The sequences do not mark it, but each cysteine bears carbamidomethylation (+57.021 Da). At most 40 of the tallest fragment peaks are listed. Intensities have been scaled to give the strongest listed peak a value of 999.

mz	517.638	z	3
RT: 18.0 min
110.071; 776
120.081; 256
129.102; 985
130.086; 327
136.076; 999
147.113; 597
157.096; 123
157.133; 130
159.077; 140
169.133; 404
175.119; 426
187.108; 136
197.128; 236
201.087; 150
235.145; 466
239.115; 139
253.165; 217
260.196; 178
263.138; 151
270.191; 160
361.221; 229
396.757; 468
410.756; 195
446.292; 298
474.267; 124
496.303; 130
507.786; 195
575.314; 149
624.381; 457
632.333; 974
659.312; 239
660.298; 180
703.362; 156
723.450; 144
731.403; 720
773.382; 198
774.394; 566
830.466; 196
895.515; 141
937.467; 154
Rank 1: LRPEKPVVGTGIER, probability 99%
Modified residues: none
Bonds covered: 8 of 13
Precursor neutral mass: 1549.892 Da
Peptide ends: one end was not made by the enzyme
Order taken from the database: L1-R2, P3-K5, G11-E13
Fragment assignments: 175.119 [y1], 253.165 [b2-NH3], 270.191 [b2], 361.221 [b6++], 410.756 [b7++], 474.267 [y4], 575.314 [y5], 624.381 [b5], 632.333 [y6], 731.403 [y7], 830.466 [y8]

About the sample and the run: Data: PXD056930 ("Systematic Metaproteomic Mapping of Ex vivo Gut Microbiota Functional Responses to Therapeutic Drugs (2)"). Sample conditions: organism: human gut metagenome; material: feces (ex vivo cultured gut microbiota). Proteins were subjected to digestion with trypsin. Instrument: Orbitrap Exploris 480, HCD.